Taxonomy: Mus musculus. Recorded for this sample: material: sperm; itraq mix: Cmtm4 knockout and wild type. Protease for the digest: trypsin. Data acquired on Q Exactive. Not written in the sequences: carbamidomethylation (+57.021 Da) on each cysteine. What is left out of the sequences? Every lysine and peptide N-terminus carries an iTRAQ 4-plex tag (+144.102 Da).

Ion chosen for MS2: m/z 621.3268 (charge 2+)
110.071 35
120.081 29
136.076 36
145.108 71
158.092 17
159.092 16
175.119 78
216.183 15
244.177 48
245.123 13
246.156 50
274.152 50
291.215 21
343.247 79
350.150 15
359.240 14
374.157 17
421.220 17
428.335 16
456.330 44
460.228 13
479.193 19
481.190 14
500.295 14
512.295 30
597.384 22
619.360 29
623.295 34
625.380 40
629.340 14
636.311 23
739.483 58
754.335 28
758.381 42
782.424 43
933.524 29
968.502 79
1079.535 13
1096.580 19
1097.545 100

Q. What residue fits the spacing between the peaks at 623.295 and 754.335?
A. Observed 131.040, residue mass 131.040, matched to methionine (M).

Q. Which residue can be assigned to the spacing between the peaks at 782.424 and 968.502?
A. The distance between the peaks is 186.078, which fits the residue mass of tryptophan (W), 186.079.

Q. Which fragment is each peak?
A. 968.502: y7; 175.119: y1; 145.108: tag ion; 274.152: b1; 246.156: a1; 782.424: y6; 136.076: Y immonium; 623.295: b3; 619.360: y5; 754.335: b4; 158.092: y1-NH3; 159.092: W immonium; 481.190: int. WYM; 245.123: y2-NH3; 460.228: b2

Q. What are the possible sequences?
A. EWYMIISR (prob. 0.99)

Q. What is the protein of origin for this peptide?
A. E3 ubiquitin-protein ligase HUWE1 (Huwe1, Q7TMY8), residues 4067 to 4074.

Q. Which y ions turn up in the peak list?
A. y1, y5, y6 and y7.